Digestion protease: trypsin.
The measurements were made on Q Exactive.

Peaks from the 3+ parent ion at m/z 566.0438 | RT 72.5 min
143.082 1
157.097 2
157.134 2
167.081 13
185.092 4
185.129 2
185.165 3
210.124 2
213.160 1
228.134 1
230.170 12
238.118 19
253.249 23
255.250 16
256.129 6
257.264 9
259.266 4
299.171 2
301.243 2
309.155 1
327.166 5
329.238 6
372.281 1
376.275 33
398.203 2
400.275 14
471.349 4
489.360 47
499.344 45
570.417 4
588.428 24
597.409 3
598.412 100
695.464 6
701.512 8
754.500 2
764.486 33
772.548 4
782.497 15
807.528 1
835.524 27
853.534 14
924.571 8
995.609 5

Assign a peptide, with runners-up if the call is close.
(tmt)-VAVVPSAAALVIK(tmt)
Confidence: 0.99

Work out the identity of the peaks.
143.08 is int AA, 157.10 is int PS-CO, 157.13 is int AL-CO, 167.08 is int PS-H2O, 185.09 is int PS, 185.13 is int AL, 185.17 is int LV-CO, 213.16 is int LV, 230.17 is tag ion, 238.12 is int PSA-H2O, 256.13 is int PSA, 301.24 is a1, 327.17 is int PSAA, 329.24 is b1, 372.28 is a2, 376.28 is y1, 398.20 is int PSAAA, 400.28 is b2, 471.35 is a3, 489.36 is y2, 499.34 is b3, 570.42 is y3-H2O, 588.43 is y3, 598.41 is b4, 695.46 is b5, 701.51 is y4, 754.50 is a6, 764.49 is b6-H2O, 772.55 is y5, 782.50 is b6, 835.52 is b7-H2O, 853.53 is b7, 924.57 is b8, 995.61 is b9

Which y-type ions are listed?
y1, y2, y3, y4 and y5.